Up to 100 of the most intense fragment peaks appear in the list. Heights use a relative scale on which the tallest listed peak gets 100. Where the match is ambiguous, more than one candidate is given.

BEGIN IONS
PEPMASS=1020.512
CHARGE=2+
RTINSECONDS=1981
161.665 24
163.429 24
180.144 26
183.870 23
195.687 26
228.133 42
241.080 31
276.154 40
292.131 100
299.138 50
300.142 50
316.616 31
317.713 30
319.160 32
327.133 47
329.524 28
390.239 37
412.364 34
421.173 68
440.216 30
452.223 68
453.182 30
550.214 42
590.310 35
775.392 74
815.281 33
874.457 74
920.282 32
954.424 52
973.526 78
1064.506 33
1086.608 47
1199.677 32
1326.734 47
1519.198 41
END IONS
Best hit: M[+31.9898]KEEQYLLVVNASNIEK (leaning)
Peak identities: {"y2": 276.154, "y5": 590.310, "y7": 775.392, "y8": 874.457, "y9": 973.526, "y10": 1086.608, "b2": 292.131, "b3": 421.173, "b4": 550.214, "b7": 954.424, "internal NI": 228.133, "internal YLL": 390.239}

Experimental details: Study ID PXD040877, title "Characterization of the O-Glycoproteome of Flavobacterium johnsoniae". Source species: Flavobacterium johnsoniae UW101. Digest: trypsin. Measurements were performed with Orbitrap Fusion Lumos as the instrument.